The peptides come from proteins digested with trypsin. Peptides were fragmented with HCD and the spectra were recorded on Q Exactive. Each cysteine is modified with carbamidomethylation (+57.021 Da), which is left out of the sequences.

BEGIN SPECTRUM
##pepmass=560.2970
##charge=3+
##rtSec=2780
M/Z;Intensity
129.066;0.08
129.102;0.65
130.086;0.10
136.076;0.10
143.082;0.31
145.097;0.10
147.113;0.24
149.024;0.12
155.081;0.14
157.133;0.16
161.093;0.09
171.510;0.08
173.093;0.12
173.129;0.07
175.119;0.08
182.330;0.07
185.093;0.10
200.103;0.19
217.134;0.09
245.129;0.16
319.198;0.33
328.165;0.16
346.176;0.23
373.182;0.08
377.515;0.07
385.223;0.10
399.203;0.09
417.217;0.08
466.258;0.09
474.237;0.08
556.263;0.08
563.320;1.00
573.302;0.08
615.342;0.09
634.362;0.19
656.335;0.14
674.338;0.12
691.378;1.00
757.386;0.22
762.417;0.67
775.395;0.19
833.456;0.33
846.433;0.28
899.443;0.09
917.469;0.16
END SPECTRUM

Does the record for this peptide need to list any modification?
Negative.

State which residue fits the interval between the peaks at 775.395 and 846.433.
The step is 71.038; alanine (A) has residue mass 71.037 and matches it.

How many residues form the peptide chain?
Residue count: 17.

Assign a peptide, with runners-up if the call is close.
* KQQTSTTAAAGAPFTAK (confidence 99%)

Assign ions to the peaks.
129.07 is AG internal; 129.10 is y1-18; 130.09 is y1-17; 143.08 is AA internal; 145.10 is TA-28 internal; 147.11 is y1; 155.08 is TA-18 internal; 173.09 is TA internal; 200.10 is AAG internal; 217.13 is PF-28 internal; 245.13 is PF internal; 319.20 is y3; 328.17 is PFT-18 internal; 346.18 is PFT internal; 385.22 is b3; 563.32 is y5; 573.30 is b5; 634.36 is y6; 656.34 is b6-18; 691.38 is y7; 757.39 is b7-18; 762.42 is y8; 775.40 is b7; 833.46 is y9; 846.43 is b8; 917.47 is b9

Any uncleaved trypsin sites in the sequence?
Cleavage was missed after K1, for a total of 1.

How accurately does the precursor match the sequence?
The mass error is +0.3 ppm, as the calculated m/z is 560.2968.

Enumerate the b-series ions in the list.
b3, b5, b7, b8 and b9.